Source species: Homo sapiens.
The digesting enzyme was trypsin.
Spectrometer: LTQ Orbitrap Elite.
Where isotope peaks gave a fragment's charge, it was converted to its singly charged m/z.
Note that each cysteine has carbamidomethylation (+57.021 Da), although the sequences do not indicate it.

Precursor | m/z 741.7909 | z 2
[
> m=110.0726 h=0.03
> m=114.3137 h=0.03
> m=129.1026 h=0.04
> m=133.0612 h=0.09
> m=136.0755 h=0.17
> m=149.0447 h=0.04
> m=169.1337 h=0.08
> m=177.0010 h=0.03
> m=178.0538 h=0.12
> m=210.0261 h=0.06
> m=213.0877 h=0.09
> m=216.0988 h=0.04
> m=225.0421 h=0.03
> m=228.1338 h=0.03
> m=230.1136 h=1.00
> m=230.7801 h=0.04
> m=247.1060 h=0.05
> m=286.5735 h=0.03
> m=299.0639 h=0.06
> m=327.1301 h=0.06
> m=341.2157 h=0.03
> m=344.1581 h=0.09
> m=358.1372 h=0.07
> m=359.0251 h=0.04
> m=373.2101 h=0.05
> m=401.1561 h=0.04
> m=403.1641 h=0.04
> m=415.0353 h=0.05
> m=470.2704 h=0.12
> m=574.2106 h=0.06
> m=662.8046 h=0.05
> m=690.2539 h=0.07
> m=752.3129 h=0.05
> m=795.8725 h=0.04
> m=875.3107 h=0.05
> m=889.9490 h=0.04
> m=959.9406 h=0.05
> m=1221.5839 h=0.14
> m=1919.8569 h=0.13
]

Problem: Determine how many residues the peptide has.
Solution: It has 12 residues.

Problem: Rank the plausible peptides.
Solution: NDQDTWDYTNPN
Conf.: near certain

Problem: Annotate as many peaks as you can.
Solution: 133.0612: y1, 230.1136: y2, 344.1581: y3, 358.1372: b3, 574.2106: b5, 875.3107: b7, 213.0877: y2-17, 327.1301: y3-17, 216.0988: int TN, 403.1641: int DTW, 136.0755: imm(Y)

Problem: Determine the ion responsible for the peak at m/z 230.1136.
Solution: What appears at m/z 230.1136 is y2, namely the last 2 residues (PN), charge 1+.